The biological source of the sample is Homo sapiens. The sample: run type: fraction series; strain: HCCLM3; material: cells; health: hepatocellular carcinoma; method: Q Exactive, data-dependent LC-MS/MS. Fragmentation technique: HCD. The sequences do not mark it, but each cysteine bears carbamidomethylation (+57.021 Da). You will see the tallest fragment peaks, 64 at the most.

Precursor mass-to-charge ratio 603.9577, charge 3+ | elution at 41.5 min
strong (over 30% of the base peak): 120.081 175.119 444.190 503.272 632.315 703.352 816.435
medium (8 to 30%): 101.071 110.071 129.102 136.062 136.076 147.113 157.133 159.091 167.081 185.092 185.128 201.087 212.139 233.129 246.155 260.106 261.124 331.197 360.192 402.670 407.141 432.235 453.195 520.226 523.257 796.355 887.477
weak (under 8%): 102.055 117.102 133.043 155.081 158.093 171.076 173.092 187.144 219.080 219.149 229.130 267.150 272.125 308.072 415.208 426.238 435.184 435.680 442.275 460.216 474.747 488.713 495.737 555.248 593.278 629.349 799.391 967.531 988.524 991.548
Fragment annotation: 175.119 = y1 | 246.155 = y2 | 432.235 = y3 | 503.272 = y4 | 632.315 = y5 | 703.352 = y6 | 816.435 = y7 | 887.477 = y8 | 988.524 = y9 | 260.106 = b2 | 407.141 = b3 | 520.226 = b4 | 158.093 = y1-NH3 | 229.130 = y2-NH3 | 415.208 = y3-NH3 | 272.125 = internal-AEA | 102.055 = imm E | 133.043 = imm C(cam) | 159.091 = imm W
Potential peptides:
1. VCM[Oxidation]LSNTTAIAEAWAR (0.99)
Mods: oxidation on M3; Chemical formula: C76H124N22O25S2; Order not fixed by the main ion series: V1-C2, S5-T7